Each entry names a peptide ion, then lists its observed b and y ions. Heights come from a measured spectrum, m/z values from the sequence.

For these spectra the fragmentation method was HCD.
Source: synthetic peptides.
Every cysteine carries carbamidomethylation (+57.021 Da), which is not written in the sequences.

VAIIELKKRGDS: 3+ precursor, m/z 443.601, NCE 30
106.050; 3 y1
171.113; 15 b2
284.197; 3 b3
402.240; 10 y7^2+
434.199; 3 y4
466.762; 13 y8^2+
523.304; 42 y9^2+
562.294; 9 y5
579.846; 75 y10^2+
615.364; 100 y11^2+
690.389; 9 y6
803.473; 8 y7
932.516; 12 y8
1045.600; 4 y9

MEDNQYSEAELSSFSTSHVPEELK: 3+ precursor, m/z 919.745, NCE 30
147.113; 11 y1
260.197; 14 y2
261.090; 30 b2
376.117; 17 b3
389.239; 4 y3
490.160; 16 b4
563.791; 3 y10^2+
615.335; 100 y5
618.219; 21 b5
637.325; 5 y11^2+
680.841; 8 y12^2+
714.403; 13 y6
724.357; 12 y13^2+
780.899; 19 y14^2+
845.420; 15 y15^2+
851.462; 9 y7
880.939; 23 y16^2+
938.494; 10 y8
945.460; 14 y17^2+
988.976; 56 y18^2+
1039.542; 9 y9
1070.508; 48 y19^2+
1126.574; 24 y10
1134.537; 5 y20^2+
1191.558; 5 y21^2+
1249.072; 15 y22^2+
1273.642; 10 y11
1313.593; 5 y23^2+
1360.674; 11 y12
1447.706; 18 y13
1560.790; 3 y14

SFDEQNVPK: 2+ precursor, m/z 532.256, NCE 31
147.113; 9 y1
235.108; 31 b2
244.166; 90 y2
343.234; 8 y3
350.135; 11 b3
457.277; 7 y4
479.177; 2 b4
488.740; 2 y8^2+
585.336; 12 y5
607.236; 2 b5
714.378; 22 y6
721.279; 2 b6
820.347; 4 b7
829.405; 100 y7
976.473; 3 y8

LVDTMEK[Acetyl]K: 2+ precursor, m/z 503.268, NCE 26
147.113; 5 y1
213.160; 26 b2
317.218; 6 y2
328.187; 5 b3
429.234; 1 b4
446.261; 5 y3
446.726; 2 y7^2+
577.301; 6 y4
678.349; 14 y5
793.376; 100 y6
892.444; 13 y7

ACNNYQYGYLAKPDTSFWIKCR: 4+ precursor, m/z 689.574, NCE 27
175.119; 7 y1
232.075; 71 b2
335.150; 7 y2
346.118; 7 b3
381.708; 7 y5^2+
455.242; 7 y6^2+
460.161; 14 b4
463.245; 21 y3
541.289; 10 y13^3+
549.282; 19 y8^2+
576.329; 19 y4
595.643; 7 y14^3+
614.650; 38 y15^3+
623.224; 7 b5
655.322; 100 y10^2+
669.005; 62 y16^3+
711.691; 52 y17^3+
719.369; 26 y11^2+
754.888; 45 y12^2+
762.408; 26 y5
766.045; 60 y18^3+
804.060; 38 y19^3+
807.716; 7 b20^3+
811.430; 50 y13^2+
842.074; 83 y20^3+
892.961; 19 y14^2+
895.418; 7 y21^3+
909.476; 5 y6
921.472; 81 y15^2+
971.368; 5 b8
1003.004; 98 y16^2+
1067.033; 36 y17^2+
1097.556; 7 y8
1148.565; 29 y18^2+
1211.070; 10 b20^2+
1309.636; 33 y10
1437.731; 5 y11

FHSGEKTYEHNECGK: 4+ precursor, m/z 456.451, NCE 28
147.113; 6 y1
204.134; 4 y2
263.129; 7 b7^3+
285.135; 54 b2
343.666; 1 b6^2+
364.165; 13 y3
372.167; 6 b3
372.658; 10 y6^2+
379.826; 24 y9^3+
394.190; 6 b7^2+
422.524; 1 y10^3+
437.180; 9 y7^2+
475.722; 3 b8^2+
484.546; 9 y12^3+
493.208; 12 y4
513.556; 87 y13^3+
518.711; 36 y8^2+
540.243; 10 b9^2+
558.231; 21 b5
559.242; 100 y14^3+
559.563; 28 b14^3+
569.235; 45 y9^2+
607.250; 27 y5
608.773; 6 b10^2+
633.283; 7 y10^2+
665.794; 3 b11^2+
686.326; 4 b6
726.315; 6 y12^2+
730.315; 7 b12^2+
744.309; 9 y6
787.373; 3 b7
873.352; 6 y7

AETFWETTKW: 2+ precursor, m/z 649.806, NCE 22
201.087; 82 b2
205.097; 100 y1
302.135; 44 b3
333.192; 26 y2
425.708; 5 y6^2+
434.240; 15 y3
449.203; 16 b4
499.243; 5 y7^2+
535.287; 32 y4
547.761; 9 b9^2+
549.766; 36 y8^2+
614.288; 4 y9^2+
635.282; 23 b5
664.330; 51 y5
764.325; 21 b6
850.409; 88 y6
865.373; 12 b7
966.420; 22 b8
997.478; 40 y7
1094.515; 39 b9
1098.526; 74 y8
1227.568; 2 y9

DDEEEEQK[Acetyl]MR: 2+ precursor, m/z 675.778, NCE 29
175.119; 22 y1
231.061; 55 b2
306.159; 38 y2
360.104; 43 b3
476.265; 36 y3
489.146; 15 b4
604.324; 48 y4
618.189; 5 b5
733.366; 81 y5
862.409; 100 y6
991.451; 52 y7
1120.494; 15 y8

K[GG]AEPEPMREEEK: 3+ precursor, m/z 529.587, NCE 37
147.113; 38 y1
276.155; 22 y2
314.182; 14 b2
405.198; 6 y3
443.225; 31 b3
459.721; 56 y7^2+
524.242; 5 y8^2+
534.241; 5 y4
572.769; 70 y9^2+
637.290; 14 y10^2+
669.320; 6 b5
672.809; 18 y11^2+
690.342; 12 y5
821.382; 10 y6
918.435; 100 y7
1047.478; 8 y8
1144.530; 36 y9

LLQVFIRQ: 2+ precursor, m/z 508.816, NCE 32
147.076; 9 y1
227.175; 20 b2
282.169; 8 y4^2+
303.178; 20 y2
355.234; 18 b3
416.262; 19 y3
563.330; 62 y4
662.398; 77 y5
790.457; 100 y6
903.541; 13 y7